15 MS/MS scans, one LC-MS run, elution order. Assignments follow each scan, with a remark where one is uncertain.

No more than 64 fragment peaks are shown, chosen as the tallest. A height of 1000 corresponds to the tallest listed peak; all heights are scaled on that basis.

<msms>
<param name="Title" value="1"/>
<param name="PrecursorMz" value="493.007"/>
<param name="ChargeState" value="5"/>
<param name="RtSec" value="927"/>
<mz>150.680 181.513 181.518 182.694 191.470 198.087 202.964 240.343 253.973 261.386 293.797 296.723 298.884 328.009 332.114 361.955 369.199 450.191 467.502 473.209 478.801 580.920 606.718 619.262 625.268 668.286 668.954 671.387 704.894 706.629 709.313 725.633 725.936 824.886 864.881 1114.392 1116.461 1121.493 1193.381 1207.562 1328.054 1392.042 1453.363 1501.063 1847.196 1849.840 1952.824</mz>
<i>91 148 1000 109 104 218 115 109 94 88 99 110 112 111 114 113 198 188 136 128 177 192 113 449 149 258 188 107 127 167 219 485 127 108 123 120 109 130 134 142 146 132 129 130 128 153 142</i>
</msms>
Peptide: ASGAGDFDGEHPAEAAGGHDGADHGR
Certainty: highly likely
Cleavages seen: 9 of 25
Protein's organism: Chlamydomonas reinhardtii
Fragment assignments:
198.087,b3-H2O
369.199,y3
473.209,y15+++
478.801,y25^5
580.920,y18+++
619.262,y19+++
625.268,y13++
668.286,y20+++
706.629,y21+++
709.313,y15++
725.633,y22+++

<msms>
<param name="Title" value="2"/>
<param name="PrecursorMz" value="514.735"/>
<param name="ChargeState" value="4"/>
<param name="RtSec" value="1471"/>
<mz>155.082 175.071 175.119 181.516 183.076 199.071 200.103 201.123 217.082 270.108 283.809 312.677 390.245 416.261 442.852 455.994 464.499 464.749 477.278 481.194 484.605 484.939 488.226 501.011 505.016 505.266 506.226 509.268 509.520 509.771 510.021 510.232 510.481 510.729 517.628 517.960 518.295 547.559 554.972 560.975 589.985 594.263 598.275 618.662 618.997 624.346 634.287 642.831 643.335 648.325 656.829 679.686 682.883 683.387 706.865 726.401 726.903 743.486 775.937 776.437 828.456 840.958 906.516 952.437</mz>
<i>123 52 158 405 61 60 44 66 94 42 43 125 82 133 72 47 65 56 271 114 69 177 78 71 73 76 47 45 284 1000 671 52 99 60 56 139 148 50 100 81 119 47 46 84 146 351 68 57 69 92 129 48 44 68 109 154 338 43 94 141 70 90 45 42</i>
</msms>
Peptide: no confident match

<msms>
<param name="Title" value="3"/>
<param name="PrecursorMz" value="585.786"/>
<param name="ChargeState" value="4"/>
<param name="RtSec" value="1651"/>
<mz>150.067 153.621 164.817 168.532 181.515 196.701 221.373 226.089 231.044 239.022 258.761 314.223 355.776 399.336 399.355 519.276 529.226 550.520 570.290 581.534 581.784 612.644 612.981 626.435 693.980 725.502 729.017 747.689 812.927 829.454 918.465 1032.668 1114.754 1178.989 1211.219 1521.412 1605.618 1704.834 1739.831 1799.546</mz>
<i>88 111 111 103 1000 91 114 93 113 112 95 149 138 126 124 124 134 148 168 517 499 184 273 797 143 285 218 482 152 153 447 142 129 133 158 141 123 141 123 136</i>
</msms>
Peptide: VGSNM[Oxidation]PDSHTC[Carbamidomethyl]EHFVPIIKR
Certainty: about even
Fragment assignments:
581.534,parent-NH3++++
581.784,parent-NH3++++ isotope
612.644,y15+++
612.981,y15+++ isotope
626.435,y5
725.502,y6
747.689,y19+++
918.465,y15++

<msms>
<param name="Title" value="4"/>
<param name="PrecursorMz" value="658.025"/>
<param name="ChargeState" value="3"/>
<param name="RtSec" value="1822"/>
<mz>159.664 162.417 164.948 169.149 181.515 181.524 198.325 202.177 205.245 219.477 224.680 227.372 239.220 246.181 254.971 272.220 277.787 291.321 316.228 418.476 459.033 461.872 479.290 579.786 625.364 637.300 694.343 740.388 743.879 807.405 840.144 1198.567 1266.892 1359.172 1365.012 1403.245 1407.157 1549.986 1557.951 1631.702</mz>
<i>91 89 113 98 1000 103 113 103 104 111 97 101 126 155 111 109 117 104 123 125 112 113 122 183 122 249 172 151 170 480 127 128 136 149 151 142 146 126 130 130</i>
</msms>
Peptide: VGRDHVLHDEDIVQIVK
Certainty: more likely than not
Fragment assignments:
246.181,y2
579.786,b10++
637.300,b11++
807.405,b14++

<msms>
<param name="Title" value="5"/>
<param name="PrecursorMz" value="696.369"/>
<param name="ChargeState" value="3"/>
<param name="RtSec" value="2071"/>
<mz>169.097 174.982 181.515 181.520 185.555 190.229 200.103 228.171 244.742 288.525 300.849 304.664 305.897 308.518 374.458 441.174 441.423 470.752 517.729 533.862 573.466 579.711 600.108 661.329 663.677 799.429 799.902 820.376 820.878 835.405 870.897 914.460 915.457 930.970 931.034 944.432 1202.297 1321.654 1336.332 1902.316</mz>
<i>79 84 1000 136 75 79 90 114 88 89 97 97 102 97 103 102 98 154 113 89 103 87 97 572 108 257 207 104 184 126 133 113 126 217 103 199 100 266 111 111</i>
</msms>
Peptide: VKYVYIPADVHEQIQER
Certainty: less likely
Fragment assignments:
228.171,b2
661.329,y11++
1321.654,y11

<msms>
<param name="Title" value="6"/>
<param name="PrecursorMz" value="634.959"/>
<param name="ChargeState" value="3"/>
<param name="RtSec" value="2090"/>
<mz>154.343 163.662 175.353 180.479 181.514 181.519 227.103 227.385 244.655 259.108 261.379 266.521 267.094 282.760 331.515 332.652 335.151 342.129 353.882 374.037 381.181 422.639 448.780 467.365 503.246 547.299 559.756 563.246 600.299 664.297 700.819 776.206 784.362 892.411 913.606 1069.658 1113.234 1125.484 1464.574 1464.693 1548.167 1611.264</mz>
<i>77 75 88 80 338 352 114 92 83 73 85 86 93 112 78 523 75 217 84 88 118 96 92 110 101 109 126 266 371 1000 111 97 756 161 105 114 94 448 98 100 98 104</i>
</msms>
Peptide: FLHGEAEPEDLPADSM[Oxidation]K isolated at M+1
Certainty: highly likely
Cleavages seen: 5 of 16
Fragment assignments:
227.103,internal EP
332.652,y6++
342.129,internal PED
381.181,y3
503.246,y5-CH4SO
559.756,y10++
563.246,b10++
600.299,y6-CH4SO
664.297,y6
784.362,b7
892.411,y8
1125.484,b10

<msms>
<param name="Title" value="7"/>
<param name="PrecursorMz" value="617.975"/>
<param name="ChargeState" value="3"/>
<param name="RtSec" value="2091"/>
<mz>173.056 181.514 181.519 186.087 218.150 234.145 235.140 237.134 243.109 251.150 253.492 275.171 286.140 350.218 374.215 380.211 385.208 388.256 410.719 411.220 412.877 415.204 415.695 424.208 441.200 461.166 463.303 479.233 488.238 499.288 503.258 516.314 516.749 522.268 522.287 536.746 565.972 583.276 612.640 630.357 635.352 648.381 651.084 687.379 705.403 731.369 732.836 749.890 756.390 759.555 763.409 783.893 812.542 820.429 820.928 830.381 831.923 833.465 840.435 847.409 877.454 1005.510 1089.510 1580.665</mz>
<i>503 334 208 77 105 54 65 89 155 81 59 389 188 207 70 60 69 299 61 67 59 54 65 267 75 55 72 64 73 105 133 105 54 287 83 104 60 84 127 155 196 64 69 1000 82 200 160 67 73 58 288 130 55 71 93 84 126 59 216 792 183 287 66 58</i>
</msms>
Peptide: no reliable match

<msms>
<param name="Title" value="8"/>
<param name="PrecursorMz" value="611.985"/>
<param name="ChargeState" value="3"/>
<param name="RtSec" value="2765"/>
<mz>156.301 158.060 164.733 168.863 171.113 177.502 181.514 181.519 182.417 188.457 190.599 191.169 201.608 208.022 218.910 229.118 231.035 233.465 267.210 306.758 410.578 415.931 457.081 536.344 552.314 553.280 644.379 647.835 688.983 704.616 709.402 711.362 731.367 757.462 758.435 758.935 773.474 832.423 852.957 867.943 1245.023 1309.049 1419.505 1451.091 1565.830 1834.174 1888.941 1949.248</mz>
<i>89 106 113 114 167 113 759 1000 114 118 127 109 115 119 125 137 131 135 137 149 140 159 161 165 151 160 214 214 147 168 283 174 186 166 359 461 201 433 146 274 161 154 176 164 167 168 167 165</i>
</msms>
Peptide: no reliable match

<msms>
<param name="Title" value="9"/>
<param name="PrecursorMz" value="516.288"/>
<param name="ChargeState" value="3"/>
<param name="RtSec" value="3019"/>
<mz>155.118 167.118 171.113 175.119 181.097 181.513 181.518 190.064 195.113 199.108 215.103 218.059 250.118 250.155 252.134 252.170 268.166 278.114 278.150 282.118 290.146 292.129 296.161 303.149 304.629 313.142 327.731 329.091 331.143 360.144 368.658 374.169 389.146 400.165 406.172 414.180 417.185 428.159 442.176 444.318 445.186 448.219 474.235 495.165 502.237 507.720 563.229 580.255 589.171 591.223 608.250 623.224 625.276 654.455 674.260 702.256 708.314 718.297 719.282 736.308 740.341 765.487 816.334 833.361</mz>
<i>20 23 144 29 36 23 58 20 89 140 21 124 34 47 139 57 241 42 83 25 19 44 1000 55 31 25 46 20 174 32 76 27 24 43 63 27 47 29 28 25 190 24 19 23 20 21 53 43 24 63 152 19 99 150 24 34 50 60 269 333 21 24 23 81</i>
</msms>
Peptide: VDTYGTQQPIALLK
Certainty: about even
Fragment assignments:
215.103,b2
327.731,y6++
444.318,y4
654.455,y6
765.487,y7-NH3

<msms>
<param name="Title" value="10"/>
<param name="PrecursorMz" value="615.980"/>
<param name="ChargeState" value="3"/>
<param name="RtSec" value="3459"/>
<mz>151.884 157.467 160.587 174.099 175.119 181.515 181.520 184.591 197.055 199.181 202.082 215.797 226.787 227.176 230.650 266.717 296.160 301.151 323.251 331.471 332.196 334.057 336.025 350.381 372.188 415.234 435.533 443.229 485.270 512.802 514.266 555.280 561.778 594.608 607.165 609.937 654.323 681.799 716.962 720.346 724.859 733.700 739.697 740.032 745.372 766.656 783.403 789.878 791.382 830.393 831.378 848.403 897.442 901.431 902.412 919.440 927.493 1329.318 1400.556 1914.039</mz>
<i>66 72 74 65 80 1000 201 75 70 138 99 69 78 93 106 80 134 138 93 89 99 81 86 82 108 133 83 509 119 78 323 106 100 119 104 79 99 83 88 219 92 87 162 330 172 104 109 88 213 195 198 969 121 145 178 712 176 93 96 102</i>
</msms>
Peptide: unassigned

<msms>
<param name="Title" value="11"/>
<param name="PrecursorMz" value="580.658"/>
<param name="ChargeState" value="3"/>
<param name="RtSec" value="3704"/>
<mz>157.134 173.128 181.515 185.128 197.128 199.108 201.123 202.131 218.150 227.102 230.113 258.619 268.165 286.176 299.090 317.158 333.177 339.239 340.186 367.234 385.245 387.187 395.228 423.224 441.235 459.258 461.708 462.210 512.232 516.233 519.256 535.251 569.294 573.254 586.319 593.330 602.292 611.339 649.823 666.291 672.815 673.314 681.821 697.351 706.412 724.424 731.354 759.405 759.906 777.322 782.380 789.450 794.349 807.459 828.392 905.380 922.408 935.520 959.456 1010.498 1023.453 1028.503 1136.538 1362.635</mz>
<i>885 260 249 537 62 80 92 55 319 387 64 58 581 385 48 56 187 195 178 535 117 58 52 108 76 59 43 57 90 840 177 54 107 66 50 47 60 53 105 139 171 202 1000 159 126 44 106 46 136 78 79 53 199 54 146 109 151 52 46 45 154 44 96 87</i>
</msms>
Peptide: no peptide assigned

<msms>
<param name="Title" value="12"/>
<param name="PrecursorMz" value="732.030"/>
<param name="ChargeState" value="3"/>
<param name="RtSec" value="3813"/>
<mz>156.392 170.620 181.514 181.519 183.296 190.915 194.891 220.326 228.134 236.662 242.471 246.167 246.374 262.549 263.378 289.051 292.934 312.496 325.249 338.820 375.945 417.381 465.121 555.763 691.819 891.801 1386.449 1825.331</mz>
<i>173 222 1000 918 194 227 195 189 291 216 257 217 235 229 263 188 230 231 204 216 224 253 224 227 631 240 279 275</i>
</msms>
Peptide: LNLLKDDPELKDMFEDMK
Certainty: about even
Fragment assignments:
228.134,b2
691.819,y11++

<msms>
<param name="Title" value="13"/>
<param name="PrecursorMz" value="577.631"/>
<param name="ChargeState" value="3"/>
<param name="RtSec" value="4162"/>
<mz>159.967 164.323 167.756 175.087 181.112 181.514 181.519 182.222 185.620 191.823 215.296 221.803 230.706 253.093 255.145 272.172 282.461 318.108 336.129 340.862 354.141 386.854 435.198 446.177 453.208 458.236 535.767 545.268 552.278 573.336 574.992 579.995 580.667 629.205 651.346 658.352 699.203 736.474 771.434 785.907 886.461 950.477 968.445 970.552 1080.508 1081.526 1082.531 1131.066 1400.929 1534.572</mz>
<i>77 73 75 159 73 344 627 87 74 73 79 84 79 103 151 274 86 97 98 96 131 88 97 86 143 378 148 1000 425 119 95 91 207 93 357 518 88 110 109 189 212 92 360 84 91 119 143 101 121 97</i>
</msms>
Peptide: unassigned

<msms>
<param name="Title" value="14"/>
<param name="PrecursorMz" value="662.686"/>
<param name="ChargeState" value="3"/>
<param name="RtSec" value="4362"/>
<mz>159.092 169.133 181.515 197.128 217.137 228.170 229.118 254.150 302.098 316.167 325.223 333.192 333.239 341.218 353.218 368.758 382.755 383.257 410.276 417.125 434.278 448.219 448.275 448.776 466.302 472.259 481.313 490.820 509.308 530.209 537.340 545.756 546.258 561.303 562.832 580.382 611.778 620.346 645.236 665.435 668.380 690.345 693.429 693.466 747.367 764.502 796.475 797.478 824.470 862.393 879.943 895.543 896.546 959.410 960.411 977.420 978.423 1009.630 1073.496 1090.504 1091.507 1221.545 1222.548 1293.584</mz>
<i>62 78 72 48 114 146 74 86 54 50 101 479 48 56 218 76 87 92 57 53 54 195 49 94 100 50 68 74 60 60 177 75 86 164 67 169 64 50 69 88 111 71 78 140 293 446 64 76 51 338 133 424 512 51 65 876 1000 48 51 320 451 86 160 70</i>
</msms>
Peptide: VKPVGVLAMIDDGELDWK isolated at M+1
Certainty: highly likely
Cleavages seen: 14 of 17
Fragment assignments:
159.092,W immonium
169.133,internal PV-CO
197.128,internal PV
228.170,b2
229.118,internal ID
254.150,internal PVG
302.098,internal DGE
316.167,y2-NH3
325.223,b3
333.192,y2
341.218,internal GVLA
353.218,internal PVGV
382.755,b8++
383.257,b8++ isotope
417.125,internal DDGE
448.219,y3
448.275,b9++
448.776,b9++ isotope
466.302,internal PVGVL
481.313,b5
537.340,internal PVGVLA
545.756,y9++
546.258,y9++ isotope
561.303,y4
580.382,b6
690.345,y5
693.466,b7
747.367,y6
764.502,b8
862.393,y7
895.543,b9
896.546,b9 isotope
959.410,y8-H2O
960.411,y8-H2O isotope
977.420,y8
978.423,y8 isotope
1090.504,y9
1091.507,y9 isotope
1221.545,y10
1222.548,y10 isotope

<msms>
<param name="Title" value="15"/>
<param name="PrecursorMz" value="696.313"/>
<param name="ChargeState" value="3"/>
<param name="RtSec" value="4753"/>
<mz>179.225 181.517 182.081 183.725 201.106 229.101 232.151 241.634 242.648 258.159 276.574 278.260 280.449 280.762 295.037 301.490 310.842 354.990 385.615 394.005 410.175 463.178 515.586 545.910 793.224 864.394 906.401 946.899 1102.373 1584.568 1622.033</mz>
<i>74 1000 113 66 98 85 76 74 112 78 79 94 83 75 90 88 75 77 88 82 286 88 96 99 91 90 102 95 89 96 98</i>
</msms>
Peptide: WVEAFGTDPVTGM[Oxidation]QAAPMY
Certainty: about even
Fragment assignments:
182.081,y1
258.159,a2
410.175,y3
906.401,b8

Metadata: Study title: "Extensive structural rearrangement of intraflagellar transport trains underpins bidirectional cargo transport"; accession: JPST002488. Organism of origin: Chlamydomonas reinhardtii. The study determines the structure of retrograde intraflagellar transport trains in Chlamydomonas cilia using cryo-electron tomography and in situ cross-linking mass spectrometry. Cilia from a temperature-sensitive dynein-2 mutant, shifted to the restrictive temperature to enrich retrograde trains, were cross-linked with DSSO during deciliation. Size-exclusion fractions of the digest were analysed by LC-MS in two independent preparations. The sample: strain: CC-4422 (dhc1b-3, mt+); genotype: dhc1b-3 temperature-sensitive dynein-2 heavy chain mutant; material: cilia; treatment: 34 °C for 10 hours, in situ DSSO cross-linking; medium: Tris-acetate-phosphate (TAP); extract: DSSO cross-linked peptides, size exclusion chromatography fraction; fraction: SEC C4. Protein cleavage by trypsin. The peptides were measured on Orbitrap Eclipse.